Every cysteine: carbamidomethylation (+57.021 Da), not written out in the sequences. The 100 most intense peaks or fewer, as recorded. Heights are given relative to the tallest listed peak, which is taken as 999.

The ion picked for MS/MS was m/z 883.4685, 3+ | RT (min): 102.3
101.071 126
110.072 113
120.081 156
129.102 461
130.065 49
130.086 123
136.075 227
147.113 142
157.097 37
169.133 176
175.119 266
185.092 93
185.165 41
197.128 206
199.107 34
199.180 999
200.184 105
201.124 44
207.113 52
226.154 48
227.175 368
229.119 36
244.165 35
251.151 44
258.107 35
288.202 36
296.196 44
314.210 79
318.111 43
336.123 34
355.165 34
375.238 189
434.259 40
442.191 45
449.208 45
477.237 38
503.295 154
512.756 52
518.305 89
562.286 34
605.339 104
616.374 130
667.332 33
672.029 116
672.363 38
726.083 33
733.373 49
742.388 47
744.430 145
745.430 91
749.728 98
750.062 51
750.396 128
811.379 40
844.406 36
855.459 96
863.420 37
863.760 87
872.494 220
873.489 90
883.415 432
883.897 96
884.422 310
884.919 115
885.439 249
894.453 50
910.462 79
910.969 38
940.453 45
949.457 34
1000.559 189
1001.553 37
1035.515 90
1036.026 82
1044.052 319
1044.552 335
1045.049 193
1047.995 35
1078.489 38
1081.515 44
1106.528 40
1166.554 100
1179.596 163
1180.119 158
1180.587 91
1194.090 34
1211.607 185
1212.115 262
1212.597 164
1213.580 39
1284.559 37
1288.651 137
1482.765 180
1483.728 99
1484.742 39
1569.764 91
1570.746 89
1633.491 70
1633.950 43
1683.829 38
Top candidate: LISTM(+15.99)PGIHLSPEQQQQQLQSLR
Assignment confidence: 99%
Theoretical neutral mass: 2647.3752 Da
Backbone bonds with an ion: 13 of 22
From protein: Mediator of RNA polymerase II transcription subunit 9 (MED9, Q9NWA0)
Protein positions: 100-122
Species: Homo sapiens
Neutral mass: 2647.384 Da
Residues the ladder does not order: T4-M5, P6-I8, H9-S11, P12-Q15
Assigned peaks: imm Q = 101.071; imm H = 110.072; internal SP-CO = 157.097; y1 = 175.119; internal SP = 185.092; a2 = 199.180; a2 13C = 200.184; internal IS = 201.124; b2 = 227.175; internal IH = 251.151; internal EQ = 258.107; y2 = 288.202; b3-H2O = 296.196; b3 = 314.210; internal STM(+15.99)-H2O = 318.111; internal STM(+15.99) = 336.123; y3 = 375.238; internal SPEQ = 442.191; internal ISTM(+15.99) = 449.208; y4 = 503.295; internal PGIHL = 518.305; b5 = 562.286; internal PGIHLS = 605.339; y5 = 616.374; y12-NH3²⁺ = 733.373; y6 = 744.430; y6 13C = 745.430; y7-NH3 = 855.459; y7 = 872.494; y15²⁺ = 910.462; y15²⁺ 13C = 910.969; y8 = 1000.559; y18²⁺ = 1044.052; y18²⁺ 13C = 1044.552; y18²⁺ 13C2 = 1045.049; y21²⁺ = 1211.607; y21²⁺ 13C = 1212.115; y12 = 1482.765

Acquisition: Material from Homo sapiens was analysed. Enzyme used for proteolysis: trypsin. Fragmentation type: HCD.